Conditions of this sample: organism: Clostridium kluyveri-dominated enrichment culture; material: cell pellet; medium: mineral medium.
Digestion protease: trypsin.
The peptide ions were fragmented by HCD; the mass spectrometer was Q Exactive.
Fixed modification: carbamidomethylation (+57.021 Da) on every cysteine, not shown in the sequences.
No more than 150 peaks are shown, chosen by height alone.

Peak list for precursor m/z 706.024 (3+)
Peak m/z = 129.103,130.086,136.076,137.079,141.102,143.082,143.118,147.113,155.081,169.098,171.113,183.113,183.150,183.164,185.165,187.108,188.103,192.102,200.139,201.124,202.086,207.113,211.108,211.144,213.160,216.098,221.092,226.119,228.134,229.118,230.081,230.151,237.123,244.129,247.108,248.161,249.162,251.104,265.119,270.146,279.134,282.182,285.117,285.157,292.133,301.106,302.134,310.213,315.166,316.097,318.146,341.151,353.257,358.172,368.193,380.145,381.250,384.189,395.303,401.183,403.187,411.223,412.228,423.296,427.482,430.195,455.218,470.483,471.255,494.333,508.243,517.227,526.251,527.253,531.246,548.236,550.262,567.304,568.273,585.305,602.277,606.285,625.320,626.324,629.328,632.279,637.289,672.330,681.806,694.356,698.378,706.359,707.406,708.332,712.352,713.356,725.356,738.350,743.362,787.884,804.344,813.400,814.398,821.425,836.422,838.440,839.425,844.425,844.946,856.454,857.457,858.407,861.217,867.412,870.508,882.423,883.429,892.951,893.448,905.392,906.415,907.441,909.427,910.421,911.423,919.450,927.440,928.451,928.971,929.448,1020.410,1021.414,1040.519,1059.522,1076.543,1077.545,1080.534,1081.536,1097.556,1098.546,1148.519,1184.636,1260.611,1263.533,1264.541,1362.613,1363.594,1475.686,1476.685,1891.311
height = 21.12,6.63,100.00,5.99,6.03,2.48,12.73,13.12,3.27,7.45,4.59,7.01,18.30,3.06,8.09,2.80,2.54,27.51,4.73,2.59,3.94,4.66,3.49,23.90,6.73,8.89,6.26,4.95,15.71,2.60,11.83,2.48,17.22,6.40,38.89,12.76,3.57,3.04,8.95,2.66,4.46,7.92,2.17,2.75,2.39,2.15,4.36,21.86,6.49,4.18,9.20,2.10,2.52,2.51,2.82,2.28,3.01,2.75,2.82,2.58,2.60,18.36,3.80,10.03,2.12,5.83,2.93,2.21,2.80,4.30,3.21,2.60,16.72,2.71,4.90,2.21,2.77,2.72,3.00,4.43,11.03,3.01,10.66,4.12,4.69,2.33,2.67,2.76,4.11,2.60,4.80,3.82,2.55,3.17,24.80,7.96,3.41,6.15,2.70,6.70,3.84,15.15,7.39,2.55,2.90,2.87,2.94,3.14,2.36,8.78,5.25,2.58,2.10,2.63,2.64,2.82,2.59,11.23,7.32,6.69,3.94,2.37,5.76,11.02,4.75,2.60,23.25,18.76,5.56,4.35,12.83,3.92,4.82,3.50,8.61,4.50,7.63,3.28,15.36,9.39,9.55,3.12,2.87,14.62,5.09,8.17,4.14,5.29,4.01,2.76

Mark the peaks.
136.08 (Y immonium) | 247.11 (internal YT-H2O) | 712.35 (y6) | 927.44 (y8) | 129.10 (y1-H2O) | 928.45 (y8 M+1) | 411.22 (y3) | 237.12 (internal YT-CO) | 526.25 (y4) | 228.13 (b2) | 1097.56 (y10) | 813.40 (y7) | 147.11 (y1) | 248.16 (y2) | 143.12 (internal GL-CO) | 910.42 (y8-NH3) | 625.32 (y5) | 265.12 (internal YT) | 216.10 (internal NT) | 856.45 (b8) | 1076.54 (b10) | 713.36 (y6 M+1) | 1080.53 (y10-NH3) | 169.10 (internal SV-H2O) | 814.40 (y7 M+1) | 183.11 (internal LS-H2O) | 130.09 (y1-NH3) | 315.17 (a3) | 244.13 (internal DK) | 221.09 (internal YG) | 137.08 (Y immonium M+1) | 909.43 (y8-H2O) | 857.46 (b8 M+1) | 1040.52 (y9) | 698.38 (b6) | 911.42 (y8-NH3 M+1) | 200.14 (a2) | 171.11 (internal GL) | 1077.55 (b10 M+1) | 585.31 (b5) | 302.13 (internal SVD) | 929.45 (y8 M+2) | 626.32 (y5 M+1) | 412.23 (y3 M+1) | 249.16 (y2 M+1) | 1059.52 (b10-NH3) | 211.11 (b2-NH3) | 1081.54 (y10-NH3 M+1) | 508.24 (y4-H2O) | 844.43 (b16-H2O++) | 568.27 (b5-NH3) | 839.43 (b8-NH3) | 455.22 (y8-H2O++) | 838.44 (b8-H2O) | 1260.61 (y11) | 187.11 (internal SV) | 471.26 (b4) | 285.16 (internal GLN) | 527.25 (y4 M+1) | 694.36 (b13-NH3++) | 201.12 (internal LS) | 188.10 (internal NT-CO) | 358.17 (internal NDK) | 230.15 (y2-H2O) | 380.15 (internal DYT)

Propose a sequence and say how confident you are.
INDKNLSAYGLNTSVDYTK
How sure: 0.99

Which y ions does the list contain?
y1, y2, y3, y4, y5, y6, y7, y8, y9, y10 and y11.